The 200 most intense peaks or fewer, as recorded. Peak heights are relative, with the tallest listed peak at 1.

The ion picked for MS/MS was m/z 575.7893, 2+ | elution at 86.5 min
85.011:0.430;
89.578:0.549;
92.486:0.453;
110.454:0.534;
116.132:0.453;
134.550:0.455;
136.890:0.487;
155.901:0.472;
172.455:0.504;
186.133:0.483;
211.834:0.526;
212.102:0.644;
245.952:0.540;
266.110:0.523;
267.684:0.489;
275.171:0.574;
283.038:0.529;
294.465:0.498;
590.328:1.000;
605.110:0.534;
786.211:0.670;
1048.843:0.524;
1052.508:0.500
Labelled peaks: 212.102 = b2, 266.110 = b3-NH3, 275.171 = y3, 590.328 = y6
Possible sequences: {"NPAFMPFAAGK": 0.90}
Modifications: none | Calculated monoisotopic mass: 1149.5641 Da | Precursor mass error: -0.0 ppm | Intensity explained: 22% | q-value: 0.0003

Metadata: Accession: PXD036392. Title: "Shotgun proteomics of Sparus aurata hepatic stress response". The sample was taken from Sparus aurata. Sample conditions: material: liver; trial: hypoxia; time: 48 h. Peptides were generated by digestion with trypsin. What were the spectra measured on? Q Exactive.